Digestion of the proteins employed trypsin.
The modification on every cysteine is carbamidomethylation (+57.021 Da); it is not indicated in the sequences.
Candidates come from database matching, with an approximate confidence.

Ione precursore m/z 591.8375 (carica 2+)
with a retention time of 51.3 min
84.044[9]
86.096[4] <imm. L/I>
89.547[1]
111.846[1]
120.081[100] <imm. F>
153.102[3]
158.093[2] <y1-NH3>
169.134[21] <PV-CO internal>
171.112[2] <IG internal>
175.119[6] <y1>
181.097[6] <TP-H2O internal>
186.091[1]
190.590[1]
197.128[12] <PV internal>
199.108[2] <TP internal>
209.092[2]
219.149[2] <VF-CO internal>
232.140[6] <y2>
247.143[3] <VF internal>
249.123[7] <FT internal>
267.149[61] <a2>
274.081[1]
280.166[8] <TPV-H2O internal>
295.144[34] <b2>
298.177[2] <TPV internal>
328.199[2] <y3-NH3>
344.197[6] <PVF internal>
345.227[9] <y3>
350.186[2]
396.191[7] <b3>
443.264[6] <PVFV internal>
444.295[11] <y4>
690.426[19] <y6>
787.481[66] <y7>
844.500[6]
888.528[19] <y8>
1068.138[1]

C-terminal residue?
Arginine, symbol R.

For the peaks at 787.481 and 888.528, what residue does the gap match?
The gap comes to 101.047. The residue that fits is threonine (T), residue mass 101.048.

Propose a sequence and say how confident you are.
FFTPVFVIGR, 99%

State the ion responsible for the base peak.
m/z 120.081 is identified as imm. F, representing the immonium ion of phenylalanine.

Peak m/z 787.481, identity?
You are looking at y7 at m/z 787.481, which corresponds to the last 7 residues (PVFVIGR), charge 1+.

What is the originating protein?
Citrate synthase (gltA, P56062, Helicobacter pylori), residues 388 to 397.